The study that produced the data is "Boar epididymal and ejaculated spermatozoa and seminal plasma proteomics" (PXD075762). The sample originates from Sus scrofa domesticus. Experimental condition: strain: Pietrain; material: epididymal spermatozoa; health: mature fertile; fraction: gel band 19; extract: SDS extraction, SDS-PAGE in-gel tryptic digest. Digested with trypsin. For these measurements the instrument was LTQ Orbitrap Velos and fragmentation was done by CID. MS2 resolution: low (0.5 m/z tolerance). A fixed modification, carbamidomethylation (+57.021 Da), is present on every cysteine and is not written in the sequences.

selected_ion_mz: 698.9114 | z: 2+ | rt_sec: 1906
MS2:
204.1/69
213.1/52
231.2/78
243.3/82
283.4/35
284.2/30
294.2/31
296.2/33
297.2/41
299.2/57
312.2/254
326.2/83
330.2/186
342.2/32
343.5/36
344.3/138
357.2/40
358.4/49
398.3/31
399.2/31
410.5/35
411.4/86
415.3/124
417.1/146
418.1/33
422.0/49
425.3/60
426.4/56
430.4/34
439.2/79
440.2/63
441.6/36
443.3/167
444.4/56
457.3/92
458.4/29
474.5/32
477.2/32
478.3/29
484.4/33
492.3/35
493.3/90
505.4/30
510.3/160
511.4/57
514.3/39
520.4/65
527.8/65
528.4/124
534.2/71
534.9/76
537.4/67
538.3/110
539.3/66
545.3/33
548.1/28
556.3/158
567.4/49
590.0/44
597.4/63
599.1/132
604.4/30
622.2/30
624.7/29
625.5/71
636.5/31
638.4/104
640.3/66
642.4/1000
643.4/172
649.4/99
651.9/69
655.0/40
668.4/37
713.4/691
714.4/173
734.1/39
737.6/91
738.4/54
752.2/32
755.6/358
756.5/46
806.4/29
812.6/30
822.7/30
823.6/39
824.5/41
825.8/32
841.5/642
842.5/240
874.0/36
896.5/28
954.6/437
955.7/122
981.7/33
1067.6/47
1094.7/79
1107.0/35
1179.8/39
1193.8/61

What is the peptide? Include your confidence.
VTEILKAPQNVGK
Match probability: 99%

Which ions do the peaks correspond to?
204.1 -> y2, 545.3 -> y5, 642.4 -> y6, 713.4 -> y7, 841.5 -> y8, 954.6 -> y9, 1067.6 -> y10, 599.1 -> y11^2, 649.4 -> y12^2, 330.2 -> b3, 443.3 -> b4, 556.3 -> b5, 755.6 -> b7, 1094.7 -> b10, 1193.8 -> b11, 312.2 -> b3-H2O, 425.3 -> b4-H2O, 538.3 -> b5-H2O, 415.3 -> a4, 528.4 -> a5, 444.4 -> b4+i, 643.4 -> y6+i, 714.4 -> y7+i, 756.5 -> b7+i, 842.5 -> y8+i, 955.7 -> y9+i

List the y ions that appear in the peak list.
y2, y5, y6, y7, y8, y9, y10, y11 and y12.

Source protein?
NTR domain-containing protein (LOC110261265, A0A8D1C775), residues 145 to 157 (other genes whose proteins hold it: 1).